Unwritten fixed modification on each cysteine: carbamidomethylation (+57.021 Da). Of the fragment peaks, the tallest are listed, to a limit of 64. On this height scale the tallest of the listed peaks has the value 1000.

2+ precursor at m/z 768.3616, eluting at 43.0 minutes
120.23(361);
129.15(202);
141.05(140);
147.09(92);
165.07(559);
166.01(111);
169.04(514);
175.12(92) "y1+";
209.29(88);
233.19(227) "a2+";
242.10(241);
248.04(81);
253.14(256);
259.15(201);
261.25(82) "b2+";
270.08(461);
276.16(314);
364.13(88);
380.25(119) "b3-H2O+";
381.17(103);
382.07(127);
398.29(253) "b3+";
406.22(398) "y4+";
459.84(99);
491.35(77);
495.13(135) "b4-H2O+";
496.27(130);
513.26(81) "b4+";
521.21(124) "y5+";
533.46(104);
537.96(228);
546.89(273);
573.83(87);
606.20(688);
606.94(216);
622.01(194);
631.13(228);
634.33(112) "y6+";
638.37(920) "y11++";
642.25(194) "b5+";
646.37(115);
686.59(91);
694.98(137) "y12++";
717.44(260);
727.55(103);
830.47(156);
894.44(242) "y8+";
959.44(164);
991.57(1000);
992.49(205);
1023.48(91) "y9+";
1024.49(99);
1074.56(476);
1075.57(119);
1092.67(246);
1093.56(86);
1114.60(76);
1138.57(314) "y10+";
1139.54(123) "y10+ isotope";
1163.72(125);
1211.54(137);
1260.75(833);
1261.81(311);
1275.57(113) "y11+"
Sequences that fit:
  FIHDELM(ox)LDGSSR: 99%
Precursor error: +0.0 ppm
Neutral mass: 1534.709 Da

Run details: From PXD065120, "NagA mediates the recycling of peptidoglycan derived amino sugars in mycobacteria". The sample under study is from Mycolicibacterium smegmatis. The sample: material: whole cells; medium: Middlebrook 7H9; time: mid-exponential phase (OD600 0.8); genotype: nagA deletion mutant. Digest: trypsin. Mass spectrometer used: Orbitrap Fusion. Fragments were measured at unit resolution, so match them within 0.5 m/z.